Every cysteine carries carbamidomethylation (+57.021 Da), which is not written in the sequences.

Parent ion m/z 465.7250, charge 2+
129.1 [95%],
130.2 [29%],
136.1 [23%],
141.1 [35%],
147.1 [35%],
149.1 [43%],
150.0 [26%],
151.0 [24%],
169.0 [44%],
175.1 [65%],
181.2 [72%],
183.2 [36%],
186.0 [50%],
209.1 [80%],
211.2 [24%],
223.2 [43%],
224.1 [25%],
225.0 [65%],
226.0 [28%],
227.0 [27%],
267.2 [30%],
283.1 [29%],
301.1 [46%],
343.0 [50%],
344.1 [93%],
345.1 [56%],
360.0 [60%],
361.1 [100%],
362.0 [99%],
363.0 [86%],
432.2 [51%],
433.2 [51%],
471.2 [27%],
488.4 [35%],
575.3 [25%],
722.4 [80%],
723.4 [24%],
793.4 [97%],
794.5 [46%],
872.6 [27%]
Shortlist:
  HAFSPSER, probability 99%
Elemental formula: C40H59N13O13; Calculated mass: 929.4355 Da; Share of listed intensity explained: 28%; Neutral mass: 929.435 Da
Marked peaks: 175.1 = y1+; 181.2 = a2+; 209.1 = b2+; 471.2 = y4-NH3+; 488.4 = y4+; 575.3 = y5+; 722.4 = y6+; 723.4 = y6+ iso1; 793.4 = y7+; 794.5 = y7+ iso1

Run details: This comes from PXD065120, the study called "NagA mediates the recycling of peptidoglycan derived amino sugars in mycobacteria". The sample was taken from Mycolicibacterium smegmatis. Sample details: material: whole cells; medium: Middlebrook 7H9; time: mid-exponential phase (OD600 0.8); genotype: wild type. The proteins had been digested by trypsin. MS instrument: Orbitrap Fusion. Fragment m/z values are accurate only to about 0.5.